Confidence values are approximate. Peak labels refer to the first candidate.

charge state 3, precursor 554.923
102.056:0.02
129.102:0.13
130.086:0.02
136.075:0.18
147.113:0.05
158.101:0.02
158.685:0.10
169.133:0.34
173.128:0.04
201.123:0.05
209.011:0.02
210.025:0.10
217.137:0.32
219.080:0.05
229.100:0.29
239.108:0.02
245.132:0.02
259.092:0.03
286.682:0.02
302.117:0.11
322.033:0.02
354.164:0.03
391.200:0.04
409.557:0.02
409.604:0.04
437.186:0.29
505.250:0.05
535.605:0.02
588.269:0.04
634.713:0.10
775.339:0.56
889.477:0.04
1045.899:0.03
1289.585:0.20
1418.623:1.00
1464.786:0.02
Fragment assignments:
* 147.113 = y1
* 588.269 = y10 2+
* 1289.585 = y11
* 1418.623 = y12
* 775.339 = y13 2+
* 245.132 = b2
* 129.102 = y1-H2O
* 130.086 = y1-NH3
* 217.137 = a2
* 102.056 = E immonium
Matches: {"LMENGRWDEANAEK": "90%"}
Mods: none
Elemental formula: C69H107N21O25S
Theoretical neutral mass: 1661.7468 Da
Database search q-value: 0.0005
Organism: Homo sapiens
Observed mass: 1661.747 Da
Order not fixed by the main ion series: G5-E13

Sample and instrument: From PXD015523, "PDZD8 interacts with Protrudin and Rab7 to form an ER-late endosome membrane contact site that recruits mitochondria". Source organism: Homo sapiens. The sample: strain: HCT116; material: cells; treatment: DSP crosslinking; extract: immunoprecipitation, on-bead tryptic digest. Digestion of the proteins employed trypsin. Which instrument? Q Exactive Plus. Note that fragments of known charge are reported as if singly charged.